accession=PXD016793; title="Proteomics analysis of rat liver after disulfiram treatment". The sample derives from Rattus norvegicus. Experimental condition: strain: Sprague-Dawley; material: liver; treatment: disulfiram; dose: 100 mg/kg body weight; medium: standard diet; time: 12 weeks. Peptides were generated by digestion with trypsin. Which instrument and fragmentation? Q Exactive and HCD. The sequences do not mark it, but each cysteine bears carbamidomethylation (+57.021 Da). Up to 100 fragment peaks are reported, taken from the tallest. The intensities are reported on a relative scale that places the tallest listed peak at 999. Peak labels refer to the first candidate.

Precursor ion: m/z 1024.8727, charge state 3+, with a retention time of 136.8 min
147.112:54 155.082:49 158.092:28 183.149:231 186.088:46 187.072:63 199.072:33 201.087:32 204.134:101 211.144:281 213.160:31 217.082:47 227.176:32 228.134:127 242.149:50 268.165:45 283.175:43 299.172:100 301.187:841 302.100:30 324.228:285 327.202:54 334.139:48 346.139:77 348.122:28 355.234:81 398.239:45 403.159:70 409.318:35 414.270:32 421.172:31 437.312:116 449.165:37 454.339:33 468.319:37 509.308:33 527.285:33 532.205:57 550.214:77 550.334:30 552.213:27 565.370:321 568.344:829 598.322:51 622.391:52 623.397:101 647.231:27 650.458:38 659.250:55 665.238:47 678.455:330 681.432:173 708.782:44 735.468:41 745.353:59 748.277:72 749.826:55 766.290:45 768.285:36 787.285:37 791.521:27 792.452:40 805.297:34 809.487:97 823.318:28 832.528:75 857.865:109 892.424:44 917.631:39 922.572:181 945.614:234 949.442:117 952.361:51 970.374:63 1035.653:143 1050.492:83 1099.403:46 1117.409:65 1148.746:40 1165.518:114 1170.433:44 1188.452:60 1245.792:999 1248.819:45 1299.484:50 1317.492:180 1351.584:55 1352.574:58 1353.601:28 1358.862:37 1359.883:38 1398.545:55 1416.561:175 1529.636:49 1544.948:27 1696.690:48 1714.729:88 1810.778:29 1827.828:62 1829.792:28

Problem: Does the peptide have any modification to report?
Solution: Yes, the peptide has oxidation on M10.

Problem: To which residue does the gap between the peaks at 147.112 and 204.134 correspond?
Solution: Measured gap 57.022 versus residue mass 57.021: a match to glycine (G).

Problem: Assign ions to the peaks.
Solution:
ion	m/z
y1	147.112
int. PG	155.082
int. NA-CO	158.092
int. IP-CO	183.149
int. NA	186.088
int. GE	187.072
b2-H2O	199.072
int. AE	201.087
y2	204.134
int. IP	211.144
int. VL	213.160
b2	217.082
int. IL	227.176
int. LN	228.134
int. LQ	242.149
int. IPG	268.165
y3-H2O	283.175
int. LNA	299.172
y3	301.187
int. GED	302.100
int. IPI	324.228
int. VLN	327.202
int. FGE	334.139
b3-H2O	346.139
int. M(ox)AE	348.122
int. LLQ	355.234
int. VLNA	398.239
b4-H2O	403.159
y4	414.270
b4	421.172
int. IPIL	437.312
int. FGED	449.165
int. ILLQ	468.319
b5-H2O	532.205
b5	550.214
int. PILLQ	565.370
y6	568.344
y12²⁺	623.397
b6-H2O	647.231
b6	665.238
int. PILLQI	678.455
y7	681.432
b7-H2O	748.277
b7	766.290
y8-NH3	792.452
b8-H2O	805.297
y8	809.487
b8	823.318
y9	922.572
b9-H2O	952.361
b9	970.374
y10	1035.653
b10-H2O	1099.403
b10	1117.409
y11	1148.746
b11-H2O	1170.433
b11	1188.452
y12	1245.792
b12-H2O	1299.484
b12	1317.492
y13	1358.862
b13-H2O	1398.545
b13	1416.561
b14	1529.636
b16	1714.729
b17-NH3	1810.778
b17	1827.828

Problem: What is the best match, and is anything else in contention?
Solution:
1. ESFGEDTGFM(ox)AEVLNAIPILLQIPGLPGK [0.99]

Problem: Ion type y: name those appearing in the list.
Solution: y1, y2, y3, y4, y6, y7, y8, y9, y10, y11, y12 and y13.

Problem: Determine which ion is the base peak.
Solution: m/z 1245.792, ion y12, the last 12 residues (PILLQIPGLPGK), charge 1+.

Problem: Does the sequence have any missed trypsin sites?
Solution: Zero missed sites.